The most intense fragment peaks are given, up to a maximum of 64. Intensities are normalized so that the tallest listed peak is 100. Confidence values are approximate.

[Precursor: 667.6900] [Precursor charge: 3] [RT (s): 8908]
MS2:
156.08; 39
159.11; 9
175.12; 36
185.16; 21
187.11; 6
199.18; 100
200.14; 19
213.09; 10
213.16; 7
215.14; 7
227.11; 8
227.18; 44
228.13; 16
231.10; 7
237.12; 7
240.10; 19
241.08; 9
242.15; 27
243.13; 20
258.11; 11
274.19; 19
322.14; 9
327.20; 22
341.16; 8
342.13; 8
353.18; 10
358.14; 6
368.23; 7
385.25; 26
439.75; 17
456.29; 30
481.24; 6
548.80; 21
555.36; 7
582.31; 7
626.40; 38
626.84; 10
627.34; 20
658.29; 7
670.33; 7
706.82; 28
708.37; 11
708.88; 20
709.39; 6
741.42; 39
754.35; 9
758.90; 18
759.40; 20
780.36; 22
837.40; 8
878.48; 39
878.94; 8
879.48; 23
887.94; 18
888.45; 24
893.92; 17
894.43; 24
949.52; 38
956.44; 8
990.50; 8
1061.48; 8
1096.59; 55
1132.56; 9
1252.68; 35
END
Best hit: ILEETYGVFAHDAVAPLR
Confidence: very likely
Molecular formula: C92H141N23O27
Precursor mass error: +5.7 ppm
Share of listed intensity explained: 60%
Bond coverage: 13 of 17
Source protein: Threonine synthase (thrC, P29363)
Residues: 75-92
Species: Pseudomonas aeruginosa
Measured neutral mass: 2000.048 Da
Order taken from the database: G7-V8, P16-L17
Marked peaks:
y1 175.12
y3 385.25
y4 456.29
y5 555.36
y6 626.40
y7 741.42
y8 878.48
y8^2 439.75
y9 949.52
y10 1096.59
y10^2 548.80
y12 1252.68
y12^2 626.84
y13^2 708.37
y14^2 758.90
y16^2 887.94
b2 227.18
y3-17 368.23
y16-18^2 878.94
a2 199.18
internal ET-18 213.09
internal LE-28 215.14
internal ET 231.10
internal AVA 242.15
internal LE 243.13
internal TYG 322.14
y14^2+i 759.40
y16^2+i 888.45

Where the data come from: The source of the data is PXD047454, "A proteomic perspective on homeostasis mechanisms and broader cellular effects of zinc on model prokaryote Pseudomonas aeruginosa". The sample material stems from Pseudomonas aeruginosa PAO1. Sample details: material: cells; medium: M9 minimal medium; time: 16 h (mid-log phase). Proteins were cut into peptides with trypsin. The data come from Q Exactive.